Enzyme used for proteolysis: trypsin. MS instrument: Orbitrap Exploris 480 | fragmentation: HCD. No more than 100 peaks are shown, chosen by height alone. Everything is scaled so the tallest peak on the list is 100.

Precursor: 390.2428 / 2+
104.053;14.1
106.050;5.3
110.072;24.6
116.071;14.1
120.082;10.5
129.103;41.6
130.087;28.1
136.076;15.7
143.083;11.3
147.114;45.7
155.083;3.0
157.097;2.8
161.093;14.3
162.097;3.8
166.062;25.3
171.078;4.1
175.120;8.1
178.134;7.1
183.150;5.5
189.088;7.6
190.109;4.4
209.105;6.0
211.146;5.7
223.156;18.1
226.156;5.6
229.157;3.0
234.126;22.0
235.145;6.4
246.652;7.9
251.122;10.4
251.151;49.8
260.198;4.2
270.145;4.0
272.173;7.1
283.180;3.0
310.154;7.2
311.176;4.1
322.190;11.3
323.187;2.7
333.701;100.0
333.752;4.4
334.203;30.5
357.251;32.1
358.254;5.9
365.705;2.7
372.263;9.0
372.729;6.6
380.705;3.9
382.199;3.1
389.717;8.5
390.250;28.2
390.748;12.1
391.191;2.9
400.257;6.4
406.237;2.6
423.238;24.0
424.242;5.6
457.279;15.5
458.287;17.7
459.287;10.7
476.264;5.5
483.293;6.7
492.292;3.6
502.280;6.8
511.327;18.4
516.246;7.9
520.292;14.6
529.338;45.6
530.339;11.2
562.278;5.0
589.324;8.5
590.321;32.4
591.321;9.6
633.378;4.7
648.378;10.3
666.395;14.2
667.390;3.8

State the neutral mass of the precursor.
From (m/z − 1.00728) × 2 we get 778.471 Da.

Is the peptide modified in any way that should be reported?
No modifications to list.

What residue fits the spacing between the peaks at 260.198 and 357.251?
That is a gap of 97.053, so it matches proline (P) (residue mass 97.053).

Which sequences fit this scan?
LHATPLK (almost certain)

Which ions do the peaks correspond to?
y1 = 147.114 | y2 = 260.198 | y3 = 357.251 | y5 = 529.338 | y6 = 666.395 | y6 2+ = 333.701 | b2 = 251.151 | b3 = 322.190 | b4 = 423.238 | b5 = 520.292 | b6 = 633.378 | y1-H2O = 129.103 | y1-NH3 = 130.087 | y5-H2O = 511.327 | b5-H2O = 502.280 | a2 = 223.156 | a5 = 492.292 | PL-CO internal = 183.150 | HA internal = 209.105 | PL internal = 211.146 | ATP internal = 270.145 | HAT internal = 310.154 | imm H = 110.072 | y6 2+ isotope = 334.203 | y3 isotope = 358.254 | b4 isotope = 424.242 | y5 isotope = 530.339